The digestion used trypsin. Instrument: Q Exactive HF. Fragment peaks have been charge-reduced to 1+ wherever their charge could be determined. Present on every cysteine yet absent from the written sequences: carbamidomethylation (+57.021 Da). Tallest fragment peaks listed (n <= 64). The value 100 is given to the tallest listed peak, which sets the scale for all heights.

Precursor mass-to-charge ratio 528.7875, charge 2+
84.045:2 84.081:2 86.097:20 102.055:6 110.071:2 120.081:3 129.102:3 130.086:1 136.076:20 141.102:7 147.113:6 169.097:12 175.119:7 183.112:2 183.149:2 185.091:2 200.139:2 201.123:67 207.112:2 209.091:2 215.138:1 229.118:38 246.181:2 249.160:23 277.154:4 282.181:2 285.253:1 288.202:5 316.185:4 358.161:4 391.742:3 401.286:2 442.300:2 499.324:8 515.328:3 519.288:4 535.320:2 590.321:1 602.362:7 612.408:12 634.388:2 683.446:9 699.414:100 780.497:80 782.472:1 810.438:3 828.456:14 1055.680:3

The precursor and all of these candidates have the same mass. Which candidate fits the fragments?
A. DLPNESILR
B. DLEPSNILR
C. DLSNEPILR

The answer is B.

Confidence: very high
Peak assignments:
ion	m/z
y(1)	175.119
y(2)	288.202
y(3)	401.286
y(4)	515.328
y(5)	602.362
y(6)	699.414
y(7)	828.456
b(2)	229.118
b(3)	358.161
y(7)-H2O	810.438
a(2)	201.123
PS internal	185.091
Imm-E-H2O	84.045
Imm-L/I	86.097
Imm-E	102.055